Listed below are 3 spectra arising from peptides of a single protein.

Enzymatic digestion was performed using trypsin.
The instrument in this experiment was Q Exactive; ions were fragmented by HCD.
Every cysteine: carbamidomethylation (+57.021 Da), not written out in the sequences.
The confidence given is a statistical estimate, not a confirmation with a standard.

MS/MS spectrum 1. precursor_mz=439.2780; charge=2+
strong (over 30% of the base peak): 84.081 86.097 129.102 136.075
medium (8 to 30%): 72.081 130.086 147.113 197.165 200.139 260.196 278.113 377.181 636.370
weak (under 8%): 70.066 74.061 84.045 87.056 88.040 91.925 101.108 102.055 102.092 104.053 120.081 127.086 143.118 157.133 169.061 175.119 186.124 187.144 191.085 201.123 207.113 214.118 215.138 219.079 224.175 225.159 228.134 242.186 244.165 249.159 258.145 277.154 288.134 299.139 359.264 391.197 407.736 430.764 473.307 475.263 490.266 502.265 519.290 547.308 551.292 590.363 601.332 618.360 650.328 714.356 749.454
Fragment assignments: 147.113: y1 +K | 260.196: y2 +L | 359.264: y3 +V | 473.307: y4 +N | 636.370: y5 +Y | 749.454: y6 +I | 242.186: b2 +KI | 519.290: b4 +YN | 618.360: b5 +V | 129.102: y1-H2O | 130.086: y1-NH3 | 224.175: b2-H2O | 225.159: b2-NH3 | 502.265: b4-NH3 | 601.332: b5-NH3 | 101.108: a1 | 590.363: a5 | 430.764: parent-NH3^2 | 186.124: internal NV-CO | 214.118: internal NV | 249.159: internal IY-CO | 277.154: internal IY | 278.113: internal YN | 377.181: internal YNV | 391.197: internal IYN | 490.266: internal IYNV | 72.081: Imm-V | 84.081: Imm-K-NH3 | 86.097: Imm-L/I | 87.056: Imm-N | 136.075: Imm-Y
Peptide matches:
- KIYNVLK (99%)

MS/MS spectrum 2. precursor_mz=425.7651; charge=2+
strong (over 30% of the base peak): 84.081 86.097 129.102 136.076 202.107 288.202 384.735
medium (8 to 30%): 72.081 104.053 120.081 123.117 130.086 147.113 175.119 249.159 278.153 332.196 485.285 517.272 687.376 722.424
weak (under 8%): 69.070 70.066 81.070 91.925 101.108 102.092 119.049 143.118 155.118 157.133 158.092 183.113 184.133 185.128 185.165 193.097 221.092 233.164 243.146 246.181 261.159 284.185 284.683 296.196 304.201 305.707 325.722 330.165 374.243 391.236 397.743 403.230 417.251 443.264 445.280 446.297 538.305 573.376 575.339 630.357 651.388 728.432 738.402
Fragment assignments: 147.113: y1 +K | 278.153: y2 +M | 391.236: y3 +L | 538.305: y4 +F | 651.388: y5 +I | 722.424: y6 +A | 573.376: b5 | 129.102: y1-H2O | 130.086: y1-NH3 | 183.113: b2-NH3 | 296.196: b3-NH3 | 443.264: b4-NH3 | 101.108: a1 | 417.251: parent-NH3^2 | 332.196: internal AIF | 374.243: internal IFL | 445.280: internal AIFL | 84.081: Imm-K-NH3 | 86.097: Imm-L/I | 104.053: Imm-M | 120.081: Imm-F
Peptide matches:
- KAIFLMK (99%)

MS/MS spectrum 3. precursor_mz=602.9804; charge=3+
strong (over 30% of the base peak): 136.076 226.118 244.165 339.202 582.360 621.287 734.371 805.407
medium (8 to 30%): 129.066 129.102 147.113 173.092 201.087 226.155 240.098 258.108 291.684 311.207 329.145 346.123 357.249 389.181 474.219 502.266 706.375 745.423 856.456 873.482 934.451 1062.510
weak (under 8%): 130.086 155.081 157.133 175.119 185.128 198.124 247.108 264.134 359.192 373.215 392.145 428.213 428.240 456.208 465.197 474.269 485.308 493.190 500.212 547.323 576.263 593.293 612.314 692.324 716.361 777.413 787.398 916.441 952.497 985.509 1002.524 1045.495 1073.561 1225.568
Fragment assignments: 147.113: y1 +K | 244.165: y2 +P | 357.249: y3 +I | 485.308: y4 +Q | 582.360: y5 +P | 291.684: y5^2 | 745.423: y6 +Y | 373.215: y6^2 | 873.482: y7 +Q | 1002.524: y8 +E | 1073.561: y9 +A | 359.192: b3 +KTE | 474.219: b4 +D | 621.287: b5 +F | 734.371: b6 +I | 805.407: b7 +A | 934.451: b8 +E | 1062.510: b9 +Q | 1225.568: b10 +Y | 129.102: y1-H2O | 130.086: y1-NH3 | 226.155: y2-H2O | 856.456: y7-NH3 | 456.208: b4-H2O | 716.361: b6-H2O | 787.398: b7-H2O | 916.441: b8-H2O | 593.293: a5 | 706.375: a6 | 777.413: a7 | 157.133: internal IA-CO | 173.092: internal AE-CO | 185.128: internal IA | 198.124: internal PQ-CO | 201.087: internal AE | 226.118: internal PQ | 240.098: internal EQ-H2O | 258.108: internal EQ | 329.145: internal AEQ | 339.202: internal PQI | 346.123: internal TED | 389.181: internal QYP | 392.145: internal EDF | 493.190: internal TEDF | 502.266: internal YPQI | 136.076: Imm-Y
Peptide matches:
- KTEDFIAEQYPQIPK (99%)

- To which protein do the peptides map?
  Aspartate--ammonia ligase (asnA, A3DBI1, Acetivibrio thermocellus).

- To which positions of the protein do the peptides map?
  KIYNVLK (153-159), KTEDFIAEQYPQIPK (160-174), KAIFLMK (209-215).

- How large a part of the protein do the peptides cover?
  Coverage = 29/340 residues = 9%.